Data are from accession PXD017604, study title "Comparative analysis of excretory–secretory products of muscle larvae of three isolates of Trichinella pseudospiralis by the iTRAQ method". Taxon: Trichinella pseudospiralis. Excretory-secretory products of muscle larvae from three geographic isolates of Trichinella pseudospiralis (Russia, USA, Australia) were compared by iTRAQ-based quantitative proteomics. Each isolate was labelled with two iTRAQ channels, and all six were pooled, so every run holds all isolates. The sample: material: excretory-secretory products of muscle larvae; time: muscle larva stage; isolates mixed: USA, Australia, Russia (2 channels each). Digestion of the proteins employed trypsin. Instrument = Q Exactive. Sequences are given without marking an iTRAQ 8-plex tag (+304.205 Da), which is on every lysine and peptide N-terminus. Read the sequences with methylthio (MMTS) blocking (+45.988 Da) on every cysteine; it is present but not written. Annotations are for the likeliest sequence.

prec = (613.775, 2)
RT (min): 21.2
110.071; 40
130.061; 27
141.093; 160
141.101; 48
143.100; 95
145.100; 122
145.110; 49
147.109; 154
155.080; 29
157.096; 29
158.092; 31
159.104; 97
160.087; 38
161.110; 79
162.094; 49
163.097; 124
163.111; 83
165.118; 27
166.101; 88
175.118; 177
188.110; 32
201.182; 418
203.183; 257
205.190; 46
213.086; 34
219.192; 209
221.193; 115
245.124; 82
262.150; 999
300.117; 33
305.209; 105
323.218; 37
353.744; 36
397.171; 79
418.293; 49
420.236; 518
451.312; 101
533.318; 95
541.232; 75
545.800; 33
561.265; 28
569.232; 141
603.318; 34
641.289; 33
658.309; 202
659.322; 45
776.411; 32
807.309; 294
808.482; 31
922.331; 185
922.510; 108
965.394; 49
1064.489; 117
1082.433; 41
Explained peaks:
- 175.12: y(1)
- 262.15: y(2)
- 561.27: y(5)
- 658.31: y(6)
- 807.31: y(7)
- 420.24: b(1)
- 569.23: b(2)
- 965.39: b(6)
- 158.09: y(1)-NH3
- 245.12: y(2)-NH3
- 641.29: y(6)-NH3
- 541.23: a(2)
- 300.12: internal PSD
- 397.17: internal PPSD
- 305.21: tag ion
ID: DCPPSDSR
Match confidence: confident
Mods: only the fixed ones; Elemental formula: C41[13C]7H79N14[15N]O18S2; Calculated mass: 1225.5374 Da; Explained intensity: 46%; Backbone bonds with an ion: 5 of 7; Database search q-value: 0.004; Source protein: Cystatin domain-containing protein (T4A_4712, A0A0V1FVZ1); Location: 95-102; Protein's organism: Trichinella pseudospiralis; Measured neutral mass: 1225.535 Da; Order not fixed by the main ion series: P4-D6